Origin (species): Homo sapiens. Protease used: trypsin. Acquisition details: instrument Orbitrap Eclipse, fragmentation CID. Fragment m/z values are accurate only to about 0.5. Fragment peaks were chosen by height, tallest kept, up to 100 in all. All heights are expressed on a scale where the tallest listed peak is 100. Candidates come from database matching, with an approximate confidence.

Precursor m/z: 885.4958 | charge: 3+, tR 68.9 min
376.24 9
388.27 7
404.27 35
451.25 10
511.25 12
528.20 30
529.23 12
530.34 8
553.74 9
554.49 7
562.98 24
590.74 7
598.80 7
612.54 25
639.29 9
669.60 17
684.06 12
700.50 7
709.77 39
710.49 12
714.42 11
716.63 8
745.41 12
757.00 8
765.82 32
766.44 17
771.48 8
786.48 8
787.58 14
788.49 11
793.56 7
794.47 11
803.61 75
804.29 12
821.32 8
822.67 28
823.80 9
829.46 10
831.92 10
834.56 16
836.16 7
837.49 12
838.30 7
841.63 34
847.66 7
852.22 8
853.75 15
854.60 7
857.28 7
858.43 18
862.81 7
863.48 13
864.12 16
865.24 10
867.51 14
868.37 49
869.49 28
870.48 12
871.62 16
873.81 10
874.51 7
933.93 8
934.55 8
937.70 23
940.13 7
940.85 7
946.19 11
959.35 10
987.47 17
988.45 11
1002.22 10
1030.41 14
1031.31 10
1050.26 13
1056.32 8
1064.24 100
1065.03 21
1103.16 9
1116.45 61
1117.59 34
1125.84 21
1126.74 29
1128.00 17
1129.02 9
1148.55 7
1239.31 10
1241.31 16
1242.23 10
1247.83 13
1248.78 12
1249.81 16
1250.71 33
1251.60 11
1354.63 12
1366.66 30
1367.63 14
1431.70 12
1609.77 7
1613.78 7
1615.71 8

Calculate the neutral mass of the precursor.
Taking the proton mass 1.00728 off the m/z and then multiplying by 3 gives 2653.466 Da.

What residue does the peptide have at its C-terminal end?
Asparagine (N).

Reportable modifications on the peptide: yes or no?
Modified: yes (a TMTpro tag on the N-terminus and a TMTpro tag on K10).

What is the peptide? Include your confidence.
(tmtpro)-VPVNWSHVNK(tmtpro)PPYPALGGN
How sure: secure, 99%

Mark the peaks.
{"a1": 376.24, "b1": 404.27, "y6": 528.20, "y6 M+1": 529.23, "b7++": 562.98, "b10+++": 590.74, "b8++": 612.54, "b9++": 669.60, "b13+++": 709.77, "b4": 714.42, "y11++": 716.63, "y12-H2O++": 757.00, "y12++ or b15+++": 765.82, "b16+++": 803.61, "b17+++": 822.67, "y13++": 834.56, "b18+++": 841.63, "b11++": 933.93, "b6": 987.47, "b6 M+1": 988.45, "b13++": 1064.24, "b15++": 1148.55, "y11": 1431.70}

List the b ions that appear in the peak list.
b1, b4, b6, b7, b8, b9, b10, b11, b13, b15, b16, b17 and b18.